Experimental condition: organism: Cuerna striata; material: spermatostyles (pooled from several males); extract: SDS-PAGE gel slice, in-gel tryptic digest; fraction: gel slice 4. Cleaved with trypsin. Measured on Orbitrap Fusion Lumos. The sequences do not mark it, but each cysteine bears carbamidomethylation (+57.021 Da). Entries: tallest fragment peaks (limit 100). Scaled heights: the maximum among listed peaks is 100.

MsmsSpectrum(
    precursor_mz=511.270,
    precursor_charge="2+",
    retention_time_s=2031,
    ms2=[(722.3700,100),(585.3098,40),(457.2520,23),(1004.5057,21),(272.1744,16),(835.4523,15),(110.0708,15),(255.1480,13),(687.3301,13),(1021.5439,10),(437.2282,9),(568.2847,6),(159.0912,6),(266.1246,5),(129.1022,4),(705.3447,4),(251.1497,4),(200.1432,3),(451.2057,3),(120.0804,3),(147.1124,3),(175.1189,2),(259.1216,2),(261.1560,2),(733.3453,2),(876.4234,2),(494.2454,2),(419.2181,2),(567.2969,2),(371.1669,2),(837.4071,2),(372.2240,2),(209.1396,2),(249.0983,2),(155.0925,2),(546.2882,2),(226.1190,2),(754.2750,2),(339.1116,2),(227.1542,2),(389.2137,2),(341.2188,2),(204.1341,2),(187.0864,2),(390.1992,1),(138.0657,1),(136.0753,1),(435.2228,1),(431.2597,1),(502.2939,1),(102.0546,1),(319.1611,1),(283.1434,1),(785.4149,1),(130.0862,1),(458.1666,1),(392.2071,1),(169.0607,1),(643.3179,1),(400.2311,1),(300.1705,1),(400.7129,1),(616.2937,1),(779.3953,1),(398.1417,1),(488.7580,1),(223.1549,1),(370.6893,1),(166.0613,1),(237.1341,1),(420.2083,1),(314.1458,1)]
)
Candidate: WLHQGQPR
Confidence in the match: very high
Molecular formula: C46H68N16O11
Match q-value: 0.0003
Specificity: one end was not made by the enzyme
Order not fixed by the main ion series: none
Marked peaks:
ion	m/z
imm. H	110.0708
imm. W	159.0912
y1	175.1189
internal-LH-CO	223.1549
internal-QP	226.1190
internal-LH	251.1497
y2-NH3	255.1480
internal-HQ	266.1246
y2	272.1744
b2	300.1705
internal-QGQ	314.1458
y3	400.2311
b3-H2O	419.2181
b3	437.2282
internal-HQGQ	451.2057
y4	457.2520
y5-NH3	568.2847
y5	585.3098
y6-NH3	705.3447
y6	722.3700
b6-NH3	733.3453
y7	835.4523